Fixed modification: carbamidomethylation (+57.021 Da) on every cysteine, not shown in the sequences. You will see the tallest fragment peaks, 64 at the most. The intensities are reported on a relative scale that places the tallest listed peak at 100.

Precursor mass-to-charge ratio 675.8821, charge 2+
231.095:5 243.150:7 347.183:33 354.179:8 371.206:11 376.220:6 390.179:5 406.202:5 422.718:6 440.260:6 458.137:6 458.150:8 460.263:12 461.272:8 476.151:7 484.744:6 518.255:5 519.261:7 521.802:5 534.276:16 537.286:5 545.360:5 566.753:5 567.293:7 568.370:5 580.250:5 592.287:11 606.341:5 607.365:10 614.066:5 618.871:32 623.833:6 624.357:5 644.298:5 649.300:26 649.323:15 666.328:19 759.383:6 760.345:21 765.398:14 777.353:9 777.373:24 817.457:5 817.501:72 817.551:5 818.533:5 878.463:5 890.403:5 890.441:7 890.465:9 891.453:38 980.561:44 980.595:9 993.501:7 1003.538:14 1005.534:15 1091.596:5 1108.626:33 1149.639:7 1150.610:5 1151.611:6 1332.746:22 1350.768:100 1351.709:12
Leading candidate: NKQYPLVYLGR - very strong
Mods: none | Monoisotopic mass: 1349.7456 Da | Precursor error: +3.0 ppm | Explained intensity: 40% | Bond coverage: 5 of 10 | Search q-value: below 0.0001 | Observed mass: 1349.750 Da
Ion assignments:
1350.768 → prec
817.501 → y7
980.561 → y8
1108.626 → y9
618.871 → y10(2+)
534.276 → b4
371.206 → b3
607.365 → y5
354.179 → b3-NH3
243.150 → b2
1091.596 → y9-NH3

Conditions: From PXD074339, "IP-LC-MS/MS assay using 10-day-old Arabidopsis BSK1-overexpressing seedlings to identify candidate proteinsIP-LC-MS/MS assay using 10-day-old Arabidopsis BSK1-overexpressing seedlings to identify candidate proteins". The sample was prepared from Arabidopsis thaliana. Recorded for this sample: material: seedlings; time: 10 days; extract: anti-GFP immunoprecipitation. Digested with trypsin. Instrument: timsTOF Pro (fragmentation by CID).